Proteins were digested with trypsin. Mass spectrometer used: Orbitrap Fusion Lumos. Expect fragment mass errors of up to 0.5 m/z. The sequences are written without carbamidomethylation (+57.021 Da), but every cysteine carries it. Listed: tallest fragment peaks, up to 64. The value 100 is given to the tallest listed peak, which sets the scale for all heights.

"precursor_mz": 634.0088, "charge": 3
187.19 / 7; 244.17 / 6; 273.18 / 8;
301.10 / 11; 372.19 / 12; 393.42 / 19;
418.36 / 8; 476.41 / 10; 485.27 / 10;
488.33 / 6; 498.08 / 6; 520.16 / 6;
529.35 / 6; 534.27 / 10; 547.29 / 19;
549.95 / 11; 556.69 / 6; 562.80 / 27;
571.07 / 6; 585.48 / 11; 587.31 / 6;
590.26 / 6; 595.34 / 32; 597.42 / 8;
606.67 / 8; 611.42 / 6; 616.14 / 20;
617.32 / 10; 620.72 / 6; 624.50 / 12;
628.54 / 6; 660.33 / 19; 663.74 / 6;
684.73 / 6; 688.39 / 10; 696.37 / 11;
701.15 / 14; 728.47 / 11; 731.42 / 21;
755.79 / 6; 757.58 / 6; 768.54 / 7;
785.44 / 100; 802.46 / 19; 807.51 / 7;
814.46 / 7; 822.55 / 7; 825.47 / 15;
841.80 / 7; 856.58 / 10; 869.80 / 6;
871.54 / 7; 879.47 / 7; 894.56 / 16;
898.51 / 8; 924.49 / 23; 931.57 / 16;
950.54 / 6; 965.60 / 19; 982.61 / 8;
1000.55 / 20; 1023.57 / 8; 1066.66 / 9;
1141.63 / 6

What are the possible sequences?
VDERVEKLEAALEAATR, 0.99

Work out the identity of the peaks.
785.44 y8-NH3 | 595.34 y16-H2O+++ or y16-NH3+++ | 562.80 y15+++ | 731.42 y7 | 802.46 y8 | 547.29 y5 | 660.33 y6 | 931.57 y9 | 701.15 y13++ | 549.95 b9++ | 585.48 b10++ | 728.47 b6 | 476.41 b8-H2O++ | 485.27 b8++ | 856.58 b7 | 418.36 y4 | 187.19 a2 | 768.54 b14-H2O++ | 587.31 y11++ | 529.35 y5-H2O